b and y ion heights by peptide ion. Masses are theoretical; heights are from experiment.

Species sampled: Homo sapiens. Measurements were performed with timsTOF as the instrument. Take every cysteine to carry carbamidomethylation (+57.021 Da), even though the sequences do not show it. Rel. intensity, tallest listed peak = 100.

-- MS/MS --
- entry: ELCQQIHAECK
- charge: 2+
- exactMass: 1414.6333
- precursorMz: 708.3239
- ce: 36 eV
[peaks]
307.143 = 42 y2
403.165 = 53 b3
436.186 = 47 y3
507.223 = 100 y4
531.223 = 25 b4
644.282 = 54 y5
659.282 = 37 b5
757.366 = 40 y6
772.366 = 39 b6
885.425 = 44 y7
909.425 = 28 b7
980.462 = 21 b8
1013.483 = 44 y8
1109.504 = 22 b9
1173.514 = 27 y9
1269.535 = 19 b10

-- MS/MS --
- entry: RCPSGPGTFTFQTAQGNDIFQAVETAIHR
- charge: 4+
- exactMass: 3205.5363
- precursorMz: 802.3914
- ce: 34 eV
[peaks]
531.245 = 66 b10^2
558.245 = 31 b5
597.347 = 93 y5
604.779 = 41 b11^2
642.857 = 63 y11^2
668.809 = 79 b12^2
712.320 = 69 b7
726.389 = 37 y6
754.851 = 55 b14^2
785.902 = 76 y14^2
813.367 = 58 b8
825.458 = 66 y7
849.932 = 100 y15^2
904.413 = 27 b17^2
935.974 = 57 y17^2
960.436 = 68 b9
1000.003 = 84 y18^2
1061.483 = 60 b10
1171.622 = 68 y10
1208.552 = 28 b11

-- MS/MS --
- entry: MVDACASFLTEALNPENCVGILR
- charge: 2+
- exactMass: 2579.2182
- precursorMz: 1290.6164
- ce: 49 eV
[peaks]
458.309 = 100 y4
557.377 = 50 y5
648.248 = 64 b6
717.408 = 53 y6
735.280 = 61 b7
882.348 = 88 b8
995.432 = 38 b9
1057.546 = 61 y9
1096.480 = 48 b10
1171.589 = 22 y10
1296.560 = 35 b12
1355.710 = 36 y12
1409.644 = 41 b13
1523.687 = 28 b14
1585.800 = 36 y14